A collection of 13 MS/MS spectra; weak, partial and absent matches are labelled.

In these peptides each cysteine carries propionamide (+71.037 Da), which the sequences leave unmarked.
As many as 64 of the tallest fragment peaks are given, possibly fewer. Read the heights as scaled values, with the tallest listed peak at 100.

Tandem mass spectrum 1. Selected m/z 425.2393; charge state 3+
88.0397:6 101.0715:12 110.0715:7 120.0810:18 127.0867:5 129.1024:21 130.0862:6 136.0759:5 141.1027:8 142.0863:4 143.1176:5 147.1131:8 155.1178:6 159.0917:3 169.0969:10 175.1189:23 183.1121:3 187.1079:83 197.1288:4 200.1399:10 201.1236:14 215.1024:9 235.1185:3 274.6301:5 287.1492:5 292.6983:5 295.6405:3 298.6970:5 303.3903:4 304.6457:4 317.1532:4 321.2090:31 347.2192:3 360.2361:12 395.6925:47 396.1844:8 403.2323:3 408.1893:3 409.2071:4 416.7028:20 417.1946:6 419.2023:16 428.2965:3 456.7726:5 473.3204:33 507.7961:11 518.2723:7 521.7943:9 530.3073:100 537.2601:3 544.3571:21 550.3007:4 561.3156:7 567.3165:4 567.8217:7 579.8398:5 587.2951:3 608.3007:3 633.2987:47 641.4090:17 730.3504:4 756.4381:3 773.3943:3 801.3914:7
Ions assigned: nothing assigned
Peptide call: unidentified

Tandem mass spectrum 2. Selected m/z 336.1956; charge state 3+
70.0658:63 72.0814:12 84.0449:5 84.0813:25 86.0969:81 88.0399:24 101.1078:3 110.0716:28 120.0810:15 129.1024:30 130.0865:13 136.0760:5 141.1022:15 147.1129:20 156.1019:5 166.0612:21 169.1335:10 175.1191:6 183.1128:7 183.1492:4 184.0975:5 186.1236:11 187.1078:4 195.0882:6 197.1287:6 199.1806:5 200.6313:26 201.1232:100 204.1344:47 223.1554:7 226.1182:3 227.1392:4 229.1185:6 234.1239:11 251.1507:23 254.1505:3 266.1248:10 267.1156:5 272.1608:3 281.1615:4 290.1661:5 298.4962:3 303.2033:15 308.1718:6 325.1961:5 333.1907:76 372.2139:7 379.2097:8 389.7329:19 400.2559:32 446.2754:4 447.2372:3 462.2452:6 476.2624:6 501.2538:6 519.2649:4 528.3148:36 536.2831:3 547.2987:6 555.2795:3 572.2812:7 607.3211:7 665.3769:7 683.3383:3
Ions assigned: imm P (70.0658), imm V (72.0814), imm K-NH3 (84.0813), imm L/I (86.0969), a1+ (88.0399), imm K (101.1078), imm H (110.0716), y1-H2O+ (129.1024), y1-NH3+ (130.0865), y1+ (147.1129), internal PV-CO (169.1335), y2-H2O+ (186.1236), y2-NH3+ (187.1078), internal HG (195.0882), internal PV (197.1287), y4++ (200.6313), a2+ (201.1232), y2+ (204.1344), internal IH-CO (223.1554), internal GAP (226.1182), b2+ (229.1185), internal IH (251.1507), internal PVG (254.1505), internal HGA (266.1248), y3+ (303.2033), internal IHG (308.1718), y7++ (333.1907), internal IHGA (379.2097), y8++ (389.7329), y4+ (400.2559), y9++ (446.2754), y6+ (528.3148), b5+ (536.2831), b6+ (607.3211), y7+ (665.3769)
Peptide call: DLIHGAPVGK
Confidence: near certain
PTMs: none
Chemical formula: C45H75N13O13
Mass error: +4.2 ppm
Species: Homo sapiens
Stretches of unproven order: none

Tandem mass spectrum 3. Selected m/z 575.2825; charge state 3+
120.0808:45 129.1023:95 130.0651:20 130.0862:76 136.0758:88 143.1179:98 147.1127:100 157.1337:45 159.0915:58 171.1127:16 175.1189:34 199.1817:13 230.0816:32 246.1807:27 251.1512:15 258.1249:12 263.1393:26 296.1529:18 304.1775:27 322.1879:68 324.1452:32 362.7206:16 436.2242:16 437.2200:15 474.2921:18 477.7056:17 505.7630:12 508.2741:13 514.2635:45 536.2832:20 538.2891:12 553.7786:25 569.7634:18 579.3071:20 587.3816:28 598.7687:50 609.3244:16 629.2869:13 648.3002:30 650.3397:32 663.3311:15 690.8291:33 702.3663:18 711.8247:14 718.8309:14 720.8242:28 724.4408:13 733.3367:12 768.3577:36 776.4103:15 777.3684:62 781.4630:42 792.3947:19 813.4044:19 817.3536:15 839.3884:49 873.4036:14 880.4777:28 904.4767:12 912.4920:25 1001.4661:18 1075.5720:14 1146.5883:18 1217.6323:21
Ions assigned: y1-H2O+ (129.1023), y1-NH3+ (130.0862), a2+ (143.1179), y1+ (147.1127), imm W (159.0915), b2+ (171.1127), y12-H2O++ (711.8247), y12++ (720.8242), y13-H2O++ (768.3577), y13++ (777.3684), y6-NH3+ (781.4630)
Peptide call: GILADEDSSRPVWLK + a calcium ion in place of two protons (+37.947 Da) (site open)
Confidence: toss-up

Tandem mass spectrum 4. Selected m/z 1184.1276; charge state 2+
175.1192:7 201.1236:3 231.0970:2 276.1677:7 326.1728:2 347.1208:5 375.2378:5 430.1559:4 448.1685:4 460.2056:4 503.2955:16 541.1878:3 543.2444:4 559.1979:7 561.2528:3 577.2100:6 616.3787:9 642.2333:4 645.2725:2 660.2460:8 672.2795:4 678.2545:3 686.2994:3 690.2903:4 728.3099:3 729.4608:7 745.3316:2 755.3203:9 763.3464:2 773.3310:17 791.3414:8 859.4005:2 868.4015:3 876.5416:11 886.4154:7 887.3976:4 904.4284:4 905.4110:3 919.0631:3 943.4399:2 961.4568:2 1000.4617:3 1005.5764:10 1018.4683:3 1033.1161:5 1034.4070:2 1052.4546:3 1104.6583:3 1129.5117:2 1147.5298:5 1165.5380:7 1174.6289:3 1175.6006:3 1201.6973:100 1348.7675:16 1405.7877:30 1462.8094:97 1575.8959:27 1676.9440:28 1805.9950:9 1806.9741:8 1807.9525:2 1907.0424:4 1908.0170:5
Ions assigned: y1+ (175.1192), b2+ (201.1236), internal TE (231.0970), y2+ (276.1677), internal PVE (326.1728), internal SGSD (347.1208), y3+ (375.2378), b5+ (460.2056), y4+ (503.2955), b6-H2O+ (543.2444), b6+ (561.2528), y5+ (616.3787), b7-H2O+ (672.2795), b7+ (690.2903), y6+ (729.4608), a8+ (763.3464), b8-H2O+ (773.3310), b8+ (791.3414), y7+ (876.5416), b9-H2O+ (886.4154), b9+ (904.4284), b10-H2O+ (943.4399), b10+ (961.4568), b11-H2O+ (1000.4617), y8+ (1005.5764), b11+ (1018.4683), b12-H2O+ (1147.5298), b12+ (1165.5380), y10+ (1201.6973), y11+ (1348.7675), y12+ (1405.7877), y13+ (1462.8094), y14+ (1575.8959), y15+ (1676.9440), y16+ (1805.9950), y17+ (1907.0424)
Peptide call: ISGSDTETLGGFPVEFLIQVTR via the M+1 peak
Confidence: near certain
PTMs: none
Chemical formula: C106H168N26O35
Species: Homo sapiens
Stretches of unproven order: I1-S2, G3-D5, P13-V14

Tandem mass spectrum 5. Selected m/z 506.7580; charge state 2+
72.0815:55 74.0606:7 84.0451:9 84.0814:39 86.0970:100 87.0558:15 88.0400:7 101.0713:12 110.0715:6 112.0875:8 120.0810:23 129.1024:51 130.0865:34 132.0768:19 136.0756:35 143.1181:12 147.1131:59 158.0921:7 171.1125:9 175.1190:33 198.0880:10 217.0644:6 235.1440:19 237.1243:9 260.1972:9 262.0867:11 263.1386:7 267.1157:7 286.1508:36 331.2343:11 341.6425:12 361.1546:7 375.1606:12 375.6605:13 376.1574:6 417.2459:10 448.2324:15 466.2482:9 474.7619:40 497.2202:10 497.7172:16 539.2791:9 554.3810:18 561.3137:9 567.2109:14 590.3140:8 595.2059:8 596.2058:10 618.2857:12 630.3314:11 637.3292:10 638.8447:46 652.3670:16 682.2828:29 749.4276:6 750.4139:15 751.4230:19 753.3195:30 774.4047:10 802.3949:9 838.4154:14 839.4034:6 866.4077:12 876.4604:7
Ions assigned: imm V (72.0815), imm K-NH3 (84.0814), imm L/I (86.0970), imm N (87.0558), y1-H2O+ (129.1024), y1-NH3+ (130.0865), y1+ (147.1131), b2-CH4SO+ (198.0880), y2+ (260.1972), b2+ (262.0867), y3+ (331.2343), b3+ (361.1546), precursor-CH4SO++ (474.7619), y5+ (539.2791), b6-CH4SO+ (618.2857), y6+ (652.3670), b6+ (682.2828), y7+ (751.4230), b7+ (753.3195), a8+ (838.4154), b8+ (866.4077)
Peptide call: M[+15.9949]NVLADALK and a sodium ion in place of a proton (+21.982 Da), position not fixed by the fragments
Confidence: very likely
Species: Homo sapiens

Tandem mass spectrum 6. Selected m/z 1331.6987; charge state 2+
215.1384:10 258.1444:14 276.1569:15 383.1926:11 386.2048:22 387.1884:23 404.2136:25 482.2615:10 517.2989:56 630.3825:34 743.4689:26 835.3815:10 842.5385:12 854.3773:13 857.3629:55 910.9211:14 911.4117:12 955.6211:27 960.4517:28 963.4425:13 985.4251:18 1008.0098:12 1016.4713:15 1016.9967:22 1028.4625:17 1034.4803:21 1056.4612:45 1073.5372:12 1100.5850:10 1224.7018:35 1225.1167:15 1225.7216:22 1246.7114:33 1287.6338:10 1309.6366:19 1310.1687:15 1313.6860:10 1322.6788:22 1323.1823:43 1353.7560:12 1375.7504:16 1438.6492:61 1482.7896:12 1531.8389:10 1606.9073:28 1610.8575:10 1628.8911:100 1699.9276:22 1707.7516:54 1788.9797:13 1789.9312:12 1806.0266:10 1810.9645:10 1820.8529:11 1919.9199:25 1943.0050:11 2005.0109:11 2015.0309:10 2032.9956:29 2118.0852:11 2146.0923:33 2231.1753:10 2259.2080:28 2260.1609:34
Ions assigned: b2+ (215.1384), y2-H2O+ (258.1444), y2+ (276.1569), internal PGDI (383.1926), y3-H2O+ (386.2048), y3-NH3+ (387.1884), y3+ (404.2136), internal PGDIV (482.2615), y4+ (517.2989), y5+ (630.3825), y6+ (743.4689), b8+ (835.3815), y7+ (842.5385), y8+ (955.6211), b9+ (963.4425), b10-H2O+ (1016.4713), b10+ (1034.4803), b13+ (1287.6338), precursor-H2O++ (1322.6788), precursor-NH3++ (1323.1823), y12+ (1375.7504), b14+ (1438.6492), y14+ (1531.8389), y15+ (1628.8911), y16+ (1699.9276), b17+ (1707.7516), y17-NH3+ (1810.9645), b18+ (1820.8529), b19+ (1919.9199), y18+ (1943.0050), b20+ (2032.9956), a21+ (2118.0852), b21+ (2146.0923)
Peptide call: ITFTGEADQAPGVEPGDIVLLLQEK plus a sodium ion in place of a proton (+21.982 Da), site not determined
Confidence: very likely
Species: Homo sapiens

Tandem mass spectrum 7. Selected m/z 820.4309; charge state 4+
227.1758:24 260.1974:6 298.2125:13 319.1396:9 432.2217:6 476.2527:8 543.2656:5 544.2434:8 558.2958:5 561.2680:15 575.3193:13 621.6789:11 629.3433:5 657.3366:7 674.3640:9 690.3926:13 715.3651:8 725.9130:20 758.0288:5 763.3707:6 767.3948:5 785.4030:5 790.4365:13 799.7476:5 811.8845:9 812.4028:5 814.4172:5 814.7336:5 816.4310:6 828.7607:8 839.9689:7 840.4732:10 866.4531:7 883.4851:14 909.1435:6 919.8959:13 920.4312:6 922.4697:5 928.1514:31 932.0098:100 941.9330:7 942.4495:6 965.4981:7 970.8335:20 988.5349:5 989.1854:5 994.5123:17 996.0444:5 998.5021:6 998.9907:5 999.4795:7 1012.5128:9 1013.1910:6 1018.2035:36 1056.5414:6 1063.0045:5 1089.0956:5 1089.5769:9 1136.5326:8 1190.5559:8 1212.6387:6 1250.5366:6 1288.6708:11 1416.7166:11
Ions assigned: nothing assigned
Peptide call: no confident match

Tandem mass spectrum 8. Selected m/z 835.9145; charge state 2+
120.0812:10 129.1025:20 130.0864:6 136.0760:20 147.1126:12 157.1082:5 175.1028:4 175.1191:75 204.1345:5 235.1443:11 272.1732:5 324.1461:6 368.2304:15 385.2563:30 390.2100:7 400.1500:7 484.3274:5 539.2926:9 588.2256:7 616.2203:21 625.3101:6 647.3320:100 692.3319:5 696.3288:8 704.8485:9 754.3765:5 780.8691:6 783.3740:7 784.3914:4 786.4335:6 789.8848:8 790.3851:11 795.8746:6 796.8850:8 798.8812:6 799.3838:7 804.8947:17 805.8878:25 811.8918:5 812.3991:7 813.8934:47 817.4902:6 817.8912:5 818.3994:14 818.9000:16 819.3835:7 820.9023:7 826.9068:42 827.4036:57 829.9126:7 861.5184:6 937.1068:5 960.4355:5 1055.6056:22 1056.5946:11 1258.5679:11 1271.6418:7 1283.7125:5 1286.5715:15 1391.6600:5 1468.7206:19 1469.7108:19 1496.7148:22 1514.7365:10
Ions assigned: imm Y (136.0760), y1-H2O+ (157.1082), y1+ (175.1191), a2+ (235.1443), y3-NH3+ (368.2304), y3+ (385.2563), b3+ (400.1500), y4+ (484.3274), a5+ (588.2256), b5+ (616.2203), y12-NH3++ (696.3288), y12++ (704.8485), y13++ (754.3765), precursor-H2O++ (826.9068), precursor-NH3++ (827.4036), y7+ (861.5184), y9+ (1055.6056), b11+ (1286.5715), y12-NH3+ (1391.6600), a13+ (1468.7206), b13+ (1496.7148)
Peptide call: YVDSEGHLYTVPIR plus a sodium ion in place of a proton (+21.982 Da), site not determined
Confidence: very likely
Species: Homo sapiens

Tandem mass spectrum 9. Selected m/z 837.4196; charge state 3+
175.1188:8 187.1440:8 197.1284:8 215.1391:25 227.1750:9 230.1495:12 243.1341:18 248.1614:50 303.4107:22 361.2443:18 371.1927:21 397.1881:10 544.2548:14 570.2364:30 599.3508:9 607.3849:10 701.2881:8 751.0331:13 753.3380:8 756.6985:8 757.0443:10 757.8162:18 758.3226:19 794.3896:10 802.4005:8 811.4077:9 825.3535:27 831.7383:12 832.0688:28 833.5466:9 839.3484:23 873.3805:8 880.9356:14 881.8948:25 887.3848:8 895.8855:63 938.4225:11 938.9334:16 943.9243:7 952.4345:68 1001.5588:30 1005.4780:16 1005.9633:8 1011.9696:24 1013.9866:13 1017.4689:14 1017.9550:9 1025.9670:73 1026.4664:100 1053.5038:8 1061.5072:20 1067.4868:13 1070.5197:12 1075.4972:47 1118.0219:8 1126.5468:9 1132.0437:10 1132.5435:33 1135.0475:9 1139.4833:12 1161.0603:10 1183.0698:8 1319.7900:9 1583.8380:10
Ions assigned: a2+ (215.1391), y2-H2O+ (230.1495), b2+ (243.1341), y2+ (248.1614), y3+ (361.2443), b3+ (371.1927), y5+ (607.3849), y13-H2O++ (802.4005), y13++ (811.4077), precursor-NH3+++ (831.7383), precursor-NH3+++ isotope (832.0688), y7+ (833.5466), y16-NH3++ (1005.4780), y16++ (1013.9866), y17-H2O++ (1061.5072), y17++ (1070.5197), b9+ (1139.4833)
Peptide call: LEQLNQYPDFNNYLIFVLTK with a potassium ion in place of a proton (+37.956 Da) (unlocalised)
Confidence: toss-up

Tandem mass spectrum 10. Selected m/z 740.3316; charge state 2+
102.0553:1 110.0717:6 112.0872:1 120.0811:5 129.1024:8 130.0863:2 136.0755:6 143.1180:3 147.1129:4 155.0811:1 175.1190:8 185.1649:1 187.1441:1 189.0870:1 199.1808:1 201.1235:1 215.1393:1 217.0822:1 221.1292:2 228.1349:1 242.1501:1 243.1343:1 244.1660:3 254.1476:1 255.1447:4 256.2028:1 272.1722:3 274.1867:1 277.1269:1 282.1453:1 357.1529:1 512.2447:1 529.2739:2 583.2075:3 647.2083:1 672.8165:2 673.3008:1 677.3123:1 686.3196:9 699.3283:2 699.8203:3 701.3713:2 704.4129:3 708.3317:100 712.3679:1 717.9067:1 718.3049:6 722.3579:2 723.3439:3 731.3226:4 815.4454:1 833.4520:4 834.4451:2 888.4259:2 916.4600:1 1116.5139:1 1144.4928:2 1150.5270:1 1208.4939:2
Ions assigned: imm E (102.0553), imm R-NH3 (112.0872), imm F (120.0811), imm Y (136.0755), y1+ (175.1190), a2+ (221.1292), y2-NH3+ (255.1447), y2+ (272.1722), b5+ (647.2083), y6+ (704.4129), precursor-CH4SO++ (708.3317), precursor-H2O++ (731.3226), y7-H2O+ (815.4454), y7+ (833.4520), b10-CH4SO+ (1144.4928), b10+ (1208.4939)
Peptide call: TFNM[+15.9949]DEYVGLPR with a sodium ion in place of a proton (+21.982 Da) (unlocalised)
Confidence: toss-up

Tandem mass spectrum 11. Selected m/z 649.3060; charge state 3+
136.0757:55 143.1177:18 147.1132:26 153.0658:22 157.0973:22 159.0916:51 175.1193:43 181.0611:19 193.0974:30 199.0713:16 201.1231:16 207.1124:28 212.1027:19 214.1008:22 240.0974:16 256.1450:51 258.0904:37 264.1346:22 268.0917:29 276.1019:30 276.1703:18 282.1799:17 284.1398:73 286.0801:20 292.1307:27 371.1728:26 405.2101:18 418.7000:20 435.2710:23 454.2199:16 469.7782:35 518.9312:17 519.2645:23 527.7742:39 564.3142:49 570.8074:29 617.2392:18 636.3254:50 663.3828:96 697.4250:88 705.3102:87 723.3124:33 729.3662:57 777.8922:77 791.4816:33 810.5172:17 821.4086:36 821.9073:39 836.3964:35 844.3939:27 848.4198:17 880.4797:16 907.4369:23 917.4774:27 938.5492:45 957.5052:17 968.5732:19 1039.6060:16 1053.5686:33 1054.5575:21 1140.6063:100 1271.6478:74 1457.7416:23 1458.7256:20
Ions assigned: imm W (159.0916), y1+ (175.1193), internal PW-CO (256.1450), a2+ (276.1019), internal FK (276.1703), internal PW (284.1398), internal SPW (371.1728), y3+ (435.2710), y7++ (469.7782), y12+++ (518.9312), y12+++ isotope (519.2645), y4+ (564.3142), y9++ (570.8074), internal PWMSD (617.2392), y10++ (636.3254), y5+ (663.3828), y11++ (729.3662), y12++ (777.8922), y6+ (791.4816), y13++ (821.4086), y13++ isotope (821.9073), y7+ (938.5492), y8+ (1053.5686), y9+ (1140.6063), y10+ (1271.6478)
Peptide call: ECSPWMSDFKVEFLR via the M+1 peak
Confidence: near certain
PTMs: only the fixed ones
Chemical formula: C88H129N21O25S2
Species: Homo sapiens
Stretches of unproven order: E1-C2, F13-L14

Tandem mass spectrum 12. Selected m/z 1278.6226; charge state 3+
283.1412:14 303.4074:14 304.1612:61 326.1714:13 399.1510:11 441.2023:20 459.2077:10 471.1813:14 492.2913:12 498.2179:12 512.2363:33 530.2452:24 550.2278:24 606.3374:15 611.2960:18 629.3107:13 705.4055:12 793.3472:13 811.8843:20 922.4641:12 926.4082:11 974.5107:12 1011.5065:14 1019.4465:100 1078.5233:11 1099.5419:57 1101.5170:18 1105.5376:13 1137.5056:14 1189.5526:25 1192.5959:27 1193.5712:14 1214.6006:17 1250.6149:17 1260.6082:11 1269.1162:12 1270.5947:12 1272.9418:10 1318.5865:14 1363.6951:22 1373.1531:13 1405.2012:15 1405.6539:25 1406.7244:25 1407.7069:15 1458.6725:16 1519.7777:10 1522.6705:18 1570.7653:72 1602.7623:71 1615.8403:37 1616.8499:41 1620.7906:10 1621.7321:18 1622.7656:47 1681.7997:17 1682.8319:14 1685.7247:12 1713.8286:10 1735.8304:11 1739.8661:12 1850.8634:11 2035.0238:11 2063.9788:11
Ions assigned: internal PNA (283.1412), y2+ (304.1612), b3-H2O+ (326.1714), b4-H2O+ (441.2023), b4+ (459.2077), b5-H2O+ (512.2363), b5+ (530.2452), y4+ (550.2278), b6-H2O+ (611.2960), b6+ (629.3107), y6+ (793.3472), y8+ (1019.4465), y10+ (1189.5526), y11+ (1318.5865), b26++ (1407.7069), y13+ (1522.6705), y28-CH4SO++ (1570.7653), y28++ (1602.7623), y14+ (1685.7247), b19+ (2035.0238)
Peptide call: ETIDAVPNAIPGRTDIELEIYGM[+15.9949]EGIPEKDMDER via the M+1 peak
Confidence: very likely
PTMs: oxidation on M23
Chemical formula: C163H262N42O60S2
Species: Homo sapiens
Stretches of unproven order: E1-D4, P7-E19, G22-M23, G25-I26, P27-E28, K29-D30, M31-D32, E33-R34

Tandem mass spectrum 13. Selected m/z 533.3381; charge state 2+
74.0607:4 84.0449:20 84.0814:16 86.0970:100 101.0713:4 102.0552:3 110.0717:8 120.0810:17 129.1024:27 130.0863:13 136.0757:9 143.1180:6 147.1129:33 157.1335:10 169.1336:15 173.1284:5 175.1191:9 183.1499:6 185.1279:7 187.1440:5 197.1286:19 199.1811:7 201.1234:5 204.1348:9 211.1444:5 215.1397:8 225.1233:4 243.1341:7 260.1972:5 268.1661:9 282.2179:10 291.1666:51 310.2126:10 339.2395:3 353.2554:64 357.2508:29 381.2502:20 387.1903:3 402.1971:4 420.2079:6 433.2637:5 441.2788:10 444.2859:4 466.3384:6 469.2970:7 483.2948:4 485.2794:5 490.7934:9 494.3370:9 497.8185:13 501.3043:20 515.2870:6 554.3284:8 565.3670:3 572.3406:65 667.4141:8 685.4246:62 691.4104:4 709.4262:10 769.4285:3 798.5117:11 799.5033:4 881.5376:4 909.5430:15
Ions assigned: imm K-NH3 (84.0814), imm L/I (86.0970), y1-H2O+ (129.1024), y1-NH3+ (130.0863), y1+ (147.1129), a2+ (157.1335), internal LT[-18.0106]-CO (169.1336), internal PL-CO (183.1499), b2+ (185.1279), internal LT[-18.0106] (197.1286), internal PL (211.1444), y2+ (260.1972), b3+ (268.1661), internal LT[-18.0106]L (310.2126), y3-H2O+ (339.2395), a4+ (353.2554), y3+ (357.2508), b4+ (381.2502), y9++ (441.2788), y4+ (444.2859), a5+ (466.3384), y5-H2O+ (483.2948), b5+ (494.3370), y10++ (497.8185), y5+ (501.3043), y6-H2O+ (554.3284), b6+ (565.3670), y6+ (572.3406), y7-H2O+ (667.4141), y7+ (685.4246), b8-H2O+ (691.4104), b8+ (709.4262), y8+ (798.5117)
Peptide call: ALT[-18.0106]LIAGSPLK
Confidence: very likely
PTMs: dehydration on T3
Chemical formula: C50H88N12O13
Mass error: +2.1 ppm
Species: Homo sapiens
Stretches of unproven order: none

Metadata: Species of origin: Homo sapiens. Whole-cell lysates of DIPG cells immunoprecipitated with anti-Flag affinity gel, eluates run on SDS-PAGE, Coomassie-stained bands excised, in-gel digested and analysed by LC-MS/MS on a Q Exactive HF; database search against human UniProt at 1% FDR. Sample conditions: material: anti-Flag immunoprecipitate from whole-cell lysate; extract: Flag affinity pull-down, SDS-PAGE gel bands. Digestion of the proteins employed trypsin. Instrument: Q Exactive HF, HCD.